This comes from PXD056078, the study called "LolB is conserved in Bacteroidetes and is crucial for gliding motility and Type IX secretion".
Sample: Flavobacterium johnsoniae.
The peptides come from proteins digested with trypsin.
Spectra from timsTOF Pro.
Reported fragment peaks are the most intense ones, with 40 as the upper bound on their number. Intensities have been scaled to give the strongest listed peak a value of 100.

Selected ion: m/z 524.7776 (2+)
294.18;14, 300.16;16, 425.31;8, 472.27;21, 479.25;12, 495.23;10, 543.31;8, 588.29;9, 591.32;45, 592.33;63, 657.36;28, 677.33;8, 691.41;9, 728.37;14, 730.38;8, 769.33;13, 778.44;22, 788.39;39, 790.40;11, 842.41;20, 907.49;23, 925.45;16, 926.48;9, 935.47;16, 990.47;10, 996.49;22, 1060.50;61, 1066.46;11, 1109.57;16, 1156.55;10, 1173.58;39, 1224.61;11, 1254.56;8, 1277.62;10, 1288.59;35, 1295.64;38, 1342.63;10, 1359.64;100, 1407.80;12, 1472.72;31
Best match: LFMNAPEVK
ID confidence: good
Runners-up: none found
Mods: none
Formula: C48H77N11O13S
Matched intensity: 13%
Cleavages seen: 5 of 8
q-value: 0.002
Order taken from the database: P6-K9
Peaks accounted for: y4 472.27; y5 543.31; y6 657.36; y7 788.39; y8 935.47
Another precursor seems to contribute: VLADLAM[Oxidation]NHPEAFK (3+), giving y2 294.18; y5 591.32; y6 728.37; b7 730.38; y7 842.41; y10 1173.58; y11 1288.59; y12 1359.64; y13 1472.72